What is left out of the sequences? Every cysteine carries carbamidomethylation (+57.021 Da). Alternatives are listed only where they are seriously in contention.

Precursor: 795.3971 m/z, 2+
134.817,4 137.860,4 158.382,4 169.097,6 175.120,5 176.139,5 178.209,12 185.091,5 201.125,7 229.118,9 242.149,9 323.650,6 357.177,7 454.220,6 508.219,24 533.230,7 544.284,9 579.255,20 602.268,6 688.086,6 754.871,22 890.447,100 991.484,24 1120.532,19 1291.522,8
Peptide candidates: {"IDLQETPTLASCNK": "90%"}
Mods: only the fixed ones
Monoisotopic mass: 1588.7767 Da
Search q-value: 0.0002
Protein: THAP domain-containing protein 1-like (LOC113501560, A0A7E5WEH3)
Species: Trichoplusia ni
Measured neutral mass: 1588.780 Da
Fragment matches: 508.219 -> y4, 579.255 -> y5, 890.447 -> y8, 991.484 -> y9, 1120.532 -> y10, 229.118 -> b2, 201.125 -> a2, 242.149 -> internal LQ, 357.177 -> internal DLQ

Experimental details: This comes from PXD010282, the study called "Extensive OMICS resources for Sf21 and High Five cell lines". Species listed for the study: Spodoptera frugiperda and Trichoplusia ni. Experimental condition: strain: High Five; material: cells; extract: tryptic peptides, high pH reversed-phase prefractionated; method: MaxQuant Andromeda peak list, HCD FTMS. Digestion was done with trypsin. Note that fragments of known charge are reported as if singly charged.